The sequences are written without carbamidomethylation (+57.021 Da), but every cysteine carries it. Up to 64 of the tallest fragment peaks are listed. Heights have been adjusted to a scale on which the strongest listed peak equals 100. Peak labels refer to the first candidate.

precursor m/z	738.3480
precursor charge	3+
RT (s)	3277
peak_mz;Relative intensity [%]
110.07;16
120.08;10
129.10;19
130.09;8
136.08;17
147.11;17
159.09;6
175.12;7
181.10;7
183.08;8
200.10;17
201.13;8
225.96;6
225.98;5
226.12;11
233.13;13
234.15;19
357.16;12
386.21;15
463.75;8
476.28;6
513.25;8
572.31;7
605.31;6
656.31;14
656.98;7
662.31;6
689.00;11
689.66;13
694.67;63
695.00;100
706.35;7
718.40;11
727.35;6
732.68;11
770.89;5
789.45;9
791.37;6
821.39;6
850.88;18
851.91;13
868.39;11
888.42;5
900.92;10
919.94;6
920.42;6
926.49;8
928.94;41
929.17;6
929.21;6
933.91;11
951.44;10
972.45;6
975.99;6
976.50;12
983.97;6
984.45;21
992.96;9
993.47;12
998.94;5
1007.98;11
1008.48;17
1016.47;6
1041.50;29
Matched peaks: imm. H at 110.07 | y1-H2O at 129.10 | y1-NH3 at 130.09 | y1 at 147.11 | y2 at 234.15 | b3 at 357.16 | y7-H2O^2 at 386.21 | y8^2 at 463.75 | y4 at 476.28 | b5 at 513.25 | y5 at 605.31 | y17^3 at 662.31 | y18^3 at 694.67 | y18^3+i at 695.00 | y12^2 at 706.35 | y6 at 718.40 | prec-NH3^3 at 732.68 | y13^2 at 770.89 | y7 at 789.45 | y14^2 at 850.88 | y16-H2O^2 at 919.94 | y16-NH3^2 at 920.42 | y8 at 926.49 | y16^2 at 928.94 | b16^2 at 933.91 | y17-H2O^2 at 983.97 | y17-NH3^2 at 984.45 | y17^2 at 992.96 | y9 at 1041.50
Best hit: MPQGVCEQELDHALEEISK - almost certain
Molecular formula: C92H149N25O34S2
Calculated mass: 2212.0140 Da
Explained intensity: 61%
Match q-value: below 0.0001
Observed mass: 2212.022 Da
Order taken from the database: G4-V5, Q8-L10

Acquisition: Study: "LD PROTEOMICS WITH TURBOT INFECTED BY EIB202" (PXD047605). Sample organism: Scophthalmus maximus. Recorded for this sample: material: liver lipid droplets; time: 48 hours post-injection; treatment: PBS injection (control). Protease used: trypsin. Which instrument and fragmentation? Q Exactive HF and HCD.